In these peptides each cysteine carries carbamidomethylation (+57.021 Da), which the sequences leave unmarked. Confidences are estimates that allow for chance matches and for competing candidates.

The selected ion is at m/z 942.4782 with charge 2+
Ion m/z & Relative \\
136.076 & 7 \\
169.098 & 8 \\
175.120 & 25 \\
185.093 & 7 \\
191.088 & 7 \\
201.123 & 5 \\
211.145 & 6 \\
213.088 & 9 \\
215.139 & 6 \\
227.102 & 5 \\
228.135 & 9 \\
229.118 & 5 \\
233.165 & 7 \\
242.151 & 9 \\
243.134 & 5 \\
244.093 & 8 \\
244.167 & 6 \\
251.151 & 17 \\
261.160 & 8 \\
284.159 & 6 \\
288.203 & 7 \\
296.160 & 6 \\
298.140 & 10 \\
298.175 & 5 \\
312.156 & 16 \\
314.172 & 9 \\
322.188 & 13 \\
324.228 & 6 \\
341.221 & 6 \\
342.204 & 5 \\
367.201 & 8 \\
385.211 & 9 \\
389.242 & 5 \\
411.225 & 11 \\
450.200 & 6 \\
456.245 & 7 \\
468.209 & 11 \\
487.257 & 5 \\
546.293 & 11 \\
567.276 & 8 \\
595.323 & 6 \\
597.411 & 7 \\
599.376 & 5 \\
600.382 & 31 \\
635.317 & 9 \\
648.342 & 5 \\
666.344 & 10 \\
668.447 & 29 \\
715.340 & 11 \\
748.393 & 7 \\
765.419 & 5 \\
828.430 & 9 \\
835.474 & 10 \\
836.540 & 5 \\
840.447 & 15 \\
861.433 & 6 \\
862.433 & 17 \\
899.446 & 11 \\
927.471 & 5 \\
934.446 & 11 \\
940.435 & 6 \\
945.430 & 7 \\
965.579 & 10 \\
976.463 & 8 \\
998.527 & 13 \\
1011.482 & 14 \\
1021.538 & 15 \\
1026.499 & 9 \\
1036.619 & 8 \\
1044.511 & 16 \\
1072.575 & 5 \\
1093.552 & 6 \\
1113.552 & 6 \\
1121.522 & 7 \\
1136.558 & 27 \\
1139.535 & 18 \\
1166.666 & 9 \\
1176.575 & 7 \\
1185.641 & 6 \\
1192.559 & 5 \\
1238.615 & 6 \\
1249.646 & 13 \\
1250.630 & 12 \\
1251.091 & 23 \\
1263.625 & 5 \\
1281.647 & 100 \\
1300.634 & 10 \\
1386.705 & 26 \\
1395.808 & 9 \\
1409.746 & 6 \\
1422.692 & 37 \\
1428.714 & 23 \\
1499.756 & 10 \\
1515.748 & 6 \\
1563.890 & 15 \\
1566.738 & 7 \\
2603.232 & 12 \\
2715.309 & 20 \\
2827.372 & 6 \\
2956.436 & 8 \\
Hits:
1) ELAAAFPADAVLGEEAGPR - confident, 99%
Modified residues: none; Formula: C83H130N22O28; Share of listed intensity explained: 23%; From protein: Histidinol-phosphatase (hisN1, A0ABY3YVK3); Residues: 63-81; Taxon: Streptomyces rimosus; Measured neutral mass: 1882.942 Da; Order taken from the database: E1-L2, P7-A8, A10-V11, G13-P18
Peaks accounted for:
* 175.120 = y1
* 215.139 = a2
* 243.134 = b2
* 296.160 = b3-H2O
* 314.172 = b3
* 341.221 = int. AVLG
* 367.201 = b4-H2O
* 385.211 = b4
* 456.245 = b5
* 715.340 = y7
* 828.430 = y8
* 998.527 = y10
* 1113.552 = y11
* 1263.625 = y13-H2O
* 1281.647 = y13
* 1428.714 = y14
* 1499.756 = y15

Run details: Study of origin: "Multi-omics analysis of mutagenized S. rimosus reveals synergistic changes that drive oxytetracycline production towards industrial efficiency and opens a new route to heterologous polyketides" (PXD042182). The sample was obtained from Streptomyces rimosus subsp. rimosus. Recorded for this sample: material: cells. The protein sample was treated with trypsin for digestion. Note that the instrument was Q Exactive HF. Where isotope peaks gave a fragment's charge, it was converted to its singly charged m/z.